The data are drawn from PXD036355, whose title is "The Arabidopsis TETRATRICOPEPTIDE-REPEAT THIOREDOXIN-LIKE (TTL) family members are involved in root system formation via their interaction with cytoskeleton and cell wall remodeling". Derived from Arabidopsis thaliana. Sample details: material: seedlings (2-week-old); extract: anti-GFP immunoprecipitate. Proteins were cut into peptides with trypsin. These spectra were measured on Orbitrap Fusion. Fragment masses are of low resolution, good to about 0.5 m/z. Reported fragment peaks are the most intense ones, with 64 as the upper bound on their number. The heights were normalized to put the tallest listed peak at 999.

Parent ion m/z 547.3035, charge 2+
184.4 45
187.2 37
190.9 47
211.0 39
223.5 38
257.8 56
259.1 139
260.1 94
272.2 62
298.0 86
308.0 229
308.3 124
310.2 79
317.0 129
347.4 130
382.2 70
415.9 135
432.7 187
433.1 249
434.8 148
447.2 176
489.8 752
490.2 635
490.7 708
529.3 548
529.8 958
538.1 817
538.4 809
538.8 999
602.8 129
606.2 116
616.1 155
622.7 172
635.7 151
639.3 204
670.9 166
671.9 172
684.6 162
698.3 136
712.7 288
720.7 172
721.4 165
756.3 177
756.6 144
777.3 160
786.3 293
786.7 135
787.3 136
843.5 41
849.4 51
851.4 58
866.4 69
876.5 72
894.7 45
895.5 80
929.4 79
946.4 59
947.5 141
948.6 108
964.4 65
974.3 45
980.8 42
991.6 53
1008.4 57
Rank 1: LH[Carbamidomethyl]SAVPDVAK - 75% or something else - 25%
Annotated peaks:
ion	m/z
y(3)	317.0
y(5)	529.3
y(8)	786.3
b(2)	308.0
b(7)	777.3
b(8)	876.5
b(9)	947.5
b(9)-H2O	929.4
prec-H2O 2+	538.8
b(9) isotope	948.6